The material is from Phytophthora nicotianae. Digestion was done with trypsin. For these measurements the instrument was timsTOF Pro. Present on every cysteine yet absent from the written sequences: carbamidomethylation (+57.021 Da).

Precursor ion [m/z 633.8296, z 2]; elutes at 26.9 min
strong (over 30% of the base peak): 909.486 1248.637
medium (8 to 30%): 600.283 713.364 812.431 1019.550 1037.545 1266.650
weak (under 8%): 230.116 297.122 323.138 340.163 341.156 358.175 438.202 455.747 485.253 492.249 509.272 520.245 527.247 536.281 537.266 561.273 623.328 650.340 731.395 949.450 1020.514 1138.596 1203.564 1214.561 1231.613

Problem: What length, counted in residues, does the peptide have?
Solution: Its length is 10 residues.

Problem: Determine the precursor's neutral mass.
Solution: M = (m/z − 1.00728) × 2 = 1265.645 Da.

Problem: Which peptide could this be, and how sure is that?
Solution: QTQPVIDFYR
Match probability: 0.99

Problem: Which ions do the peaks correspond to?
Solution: 230.116 is b2 | 340.163 is b3-H2O | 358.175 is b3 | 438.202 is b4-NH3 | 485.253 is y3 | 536.281 is b5-H2O | 537.266 is b5-NH3 | 600.283 is y4 | 713.364 is y5 | 812.431 is y6 | 909.486 is y7 | 1020.514 is y8-NH3 | 1037.545 is y8 | 1138.596 is y9 | 1266.650 is precursor